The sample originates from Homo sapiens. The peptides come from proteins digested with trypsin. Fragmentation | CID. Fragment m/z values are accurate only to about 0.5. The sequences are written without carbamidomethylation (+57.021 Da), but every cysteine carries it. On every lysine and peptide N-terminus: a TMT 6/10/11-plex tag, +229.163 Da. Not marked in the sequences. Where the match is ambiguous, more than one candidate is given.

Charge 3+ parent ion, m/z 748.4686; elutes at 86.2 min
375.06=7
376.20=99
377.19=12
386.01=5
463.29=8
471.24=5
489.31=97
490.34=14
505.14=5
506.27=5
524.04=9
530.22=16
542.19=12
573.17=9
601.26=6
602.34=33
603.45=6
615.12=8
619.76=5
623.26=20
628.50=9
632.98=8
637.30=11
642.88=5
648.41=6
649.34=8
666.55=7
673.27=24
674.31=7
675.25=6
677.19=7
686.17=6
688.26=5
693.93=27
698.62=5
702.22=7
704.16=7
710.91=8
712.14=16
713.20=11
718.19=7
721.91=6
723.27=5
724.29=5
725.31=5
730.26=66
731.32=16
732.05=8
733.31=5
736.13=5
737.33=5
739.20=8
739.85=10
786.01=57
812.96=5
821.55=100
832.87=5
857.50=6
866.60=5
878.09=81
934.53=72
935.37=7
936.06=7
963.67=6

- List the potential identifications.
  1) FINGSALNVQIIAALIK [confident]

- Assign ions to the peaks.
  y1: 376.20
y2: 489.31
b8++: 524.04
b9++: 573.17
y3: 602.34
y3 isotope: 603.45
b10-H2O++: 628.50
b10++: 637.30
b11++: 693.93
b5-H2O: 730.26
b13++: 786.01
b14++: 821.55
y6: 857.50
b16++ or y16++: 934.53

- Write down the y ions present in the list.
  y1, y2, y3 and y6.

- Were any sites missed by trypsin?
  None were missed.

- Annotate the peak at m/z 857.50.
  Peak at m/z 857.50, assigned y6: the last 6 residues (IAALIK), charge 1+.

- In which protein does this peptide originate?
  Ubiquitin carboxyl-terminal hydrolase 9X (USP9X, Q93008), residues 241 to 257.